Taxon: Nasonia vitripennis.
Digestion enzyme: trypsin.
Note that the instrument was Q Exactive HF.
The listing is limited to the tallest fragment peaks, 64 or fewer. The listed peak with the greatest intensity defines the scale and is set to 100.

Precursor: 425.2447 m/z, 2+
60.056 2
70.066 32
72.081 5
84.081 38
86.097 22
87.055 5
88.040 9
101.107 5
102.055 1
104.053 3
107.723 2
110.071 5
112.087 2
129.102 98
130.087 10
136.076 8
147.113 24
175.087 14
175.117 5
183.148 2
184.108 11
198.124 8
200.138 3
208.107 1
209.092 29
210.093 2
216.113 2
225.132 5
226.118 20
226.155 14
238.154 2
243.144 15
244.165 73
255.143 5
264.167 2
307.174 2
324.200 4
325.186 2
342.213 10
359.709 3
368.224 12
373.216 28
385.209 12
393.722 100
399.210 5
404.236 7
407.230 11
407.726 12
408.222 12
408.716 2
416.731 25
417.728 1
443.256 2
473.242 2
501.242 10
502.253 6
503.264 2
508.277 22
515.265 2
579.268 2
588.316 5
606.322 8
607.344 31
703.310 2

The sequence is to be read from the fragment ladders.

Precursor m/z 425.2447 at 2+ works out to 848.475 Da neutral mass.

y ions in order from the C-terminus, measured from water plus a proton (19.018):
y1 147.113: +128.095 = K
y2 244.165: +97.052 = P
y3 407.230: +163.065 = Y
y4 508.277: +101.047 = T
y5 607.344: +99.067 = V
Step from the last y ion to MH+: 242.14 = a gap that may be E + L/I, or K + N (this step gives no order)

b ladder from the N-terminus, baseline proton = 1.007:
b2 243.144: +242.137 = a gap that may be E + L/I, or K + N (this step gives no order)
b3 342.213: +99.069 = V
b4 443.256: +101.043 = T
b5 606.322: +163.066 = Y
From the last b ion to the whole peptide (MH+ - H2O): 225.15 = a gap that may be K + P (this step gives no order)

Combined: <gap 242.137>VTYPK. These steps give only the mass of each gap.

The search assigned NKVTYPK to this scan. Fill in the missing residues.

NK accounts for the 242.137 gap (calc. 242.138).
The peptide's calculated mass is 848.476 Da.

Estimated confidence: confident
Annotated peaks: y1 +K (147.11); y2 +P (244.17); y3 +Y (407.23); y4 +T (508.28); y5 +V (607.34); y6^2 +K (368.22); b2 +NK (243.14); b3 +V (342.21); b4 +T (443.26); b5 +Y (606.32); y1-H2O (129.10); y1-NH3 (130.09); y2-H2O (226.16); y6-NH3^2 (359.71); b2-H2O (225.13); b2-NH3 (226.12); b3-H2O (324.20); b3-NH3 (325.19); b5-H2O (588.32); a1 (87.06); precursor-NH3^2 (416.73); P immonium (70.07); V immonium (72.08); K-NH3 immonium (84.08); K immonium (101.11); Y immonium (136.08)